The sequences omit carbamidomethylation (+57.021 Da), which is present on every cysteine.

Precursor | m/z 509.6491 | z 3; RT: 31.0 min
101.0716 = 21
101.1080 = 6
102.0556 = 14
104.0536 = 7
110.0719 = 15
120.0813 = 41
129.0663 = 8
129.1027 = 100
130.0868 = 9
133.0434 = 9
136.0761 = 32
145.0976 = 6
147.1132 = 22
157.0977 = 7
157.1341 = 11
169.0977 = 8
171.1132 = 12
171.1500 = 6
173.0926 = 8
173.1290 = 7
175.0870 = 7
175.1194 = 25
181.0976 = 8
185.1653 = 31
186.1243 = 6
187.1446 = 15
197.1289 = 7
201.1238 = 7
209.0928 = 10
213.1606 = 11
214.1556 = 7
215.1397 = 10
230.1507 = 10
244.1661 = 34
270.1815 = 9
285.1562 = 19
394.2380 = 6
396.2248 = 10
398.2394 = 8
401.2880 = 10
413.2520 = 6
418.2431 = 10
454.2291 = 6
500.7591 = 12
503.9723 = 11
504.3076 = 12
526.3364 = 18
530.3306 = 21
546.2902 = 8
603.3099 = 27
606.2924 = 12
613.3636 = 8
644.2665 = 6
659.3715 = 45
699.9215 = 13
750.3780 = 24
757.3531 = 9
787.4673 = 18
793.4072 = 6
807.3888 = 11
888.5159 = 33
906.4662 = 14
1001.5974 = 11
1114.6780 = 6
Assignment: KGVQLITKEELIR, 99%
Modified residues: none
Formula: C68H123N19O20
Calculated monoisotopic mass: 1525.9192 Da
Share of listed intensity explained: 36%
Backbone bonds with an ion: 10 of 12
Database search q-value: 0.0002
Protein match: Band 4.1-like protein 1 (LOC116288924, A0A6P8HGD4)
Observed mass: 1525.925 Da
Ions assigned:
y(1): 175.1194
y(3): 401.2880
y(4): 530.3306
y(5): 659.3715
y(6): 787.4673
y(6)²⁺: 394.2380
y(7): 888.5159
y(8): 1001.5974
y(9): 1114.6780
y(12)²⁺: 699.9215
b(2): 186.1243
b(4): 413.2520
b(5): 526.3364
y(10)-NH3²⁺: 613.3636
b(2)-NH3: 169.0977
b(4)-NH3: 396.2248
a(1): 101.1080
parent-NH3³⁺: 503.9723
int. GVQ: 285.1562
int. GVQL: 398.2394
Q immonium: 101.0716
E immonium: 102.0556
parent-NH3³⁺ isotope: 504.3076
Apparently also in the isolation window: IGVFGPTGSGK (2+), giving y(1) 147.1132, b(2) 171.1132, b(3) 270.1815, y(6) 546.2902, y(7) 603.3099, y(8) 750.3780, y(10) 906.4662

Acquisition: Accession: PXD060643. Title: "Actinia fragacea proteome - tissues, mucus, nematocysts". The sample originates from Actinia fragacea. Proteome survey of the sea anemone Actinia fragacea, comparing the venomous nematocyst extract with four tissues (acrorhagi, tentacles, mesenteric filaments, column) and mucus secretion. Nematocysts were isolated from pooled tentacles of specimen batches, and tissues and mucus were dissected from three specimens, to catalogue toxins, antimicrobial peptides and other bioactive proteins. Experimental condition: extract: SDT buffer protein extract, trypsin digest. enzyme=trypsin. Measured on Q Exactive HF (HCD).